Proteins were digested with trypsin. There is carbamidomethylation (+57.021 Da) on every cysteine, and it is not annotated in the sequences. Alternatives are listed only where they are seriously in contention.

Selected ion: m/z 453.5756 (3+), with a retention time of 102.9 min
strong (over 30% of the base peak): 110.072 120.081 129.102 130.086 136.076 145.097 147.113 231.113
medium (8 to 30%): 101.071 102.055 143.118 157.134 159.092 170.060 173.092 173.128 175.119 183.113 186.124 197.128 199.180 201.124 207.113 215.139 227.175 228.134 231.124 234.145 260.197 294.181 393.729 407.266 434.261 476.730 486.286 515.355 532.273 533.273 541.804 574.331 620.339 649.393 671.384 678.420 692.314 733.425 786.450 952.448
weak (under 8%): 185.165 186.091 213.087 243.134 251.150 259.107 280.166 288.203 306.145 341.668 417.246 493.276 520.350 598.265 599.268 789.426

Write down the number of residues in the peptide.
The peptide has 11 residues.

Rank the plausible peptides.
* [-17.0265]-QFEGKHELLFK (confidence 99%)

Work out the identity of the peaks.
y1	147.11
y2	294.18
y3	407.27
y4	520.35
y5	649.39
y6	786.45
y6²⁺	393.73
y8²⁺	486.29
b2	259.11
b8	952.45
b8²⁺	476.73
b9²⁺	533.27
y1-H2O	129.10
y1-NH3	130.09
y9-H2O²⁺	541.80
b6-H2O	692.31
a2	231.11
GK internal	186.12
LL-CO internal	199.18
EL-CO internal	215.14
LL internal	227.18
EL internal	243.13
HELL internal	493.28
imm. Q	101.07
imm. E	102.06
imm. H	110.07
imm. F	120.08

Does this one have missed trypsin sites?
1, C-terminal to K5.

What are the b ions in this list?
b2, b8 and b9.

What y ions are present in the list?
y1, y2, y3, y4, y5, y6 and y8.

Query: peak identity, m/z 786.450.
The peak at m/z 786.450 is y6: the last 6 residues (HELLFK), charge 1+.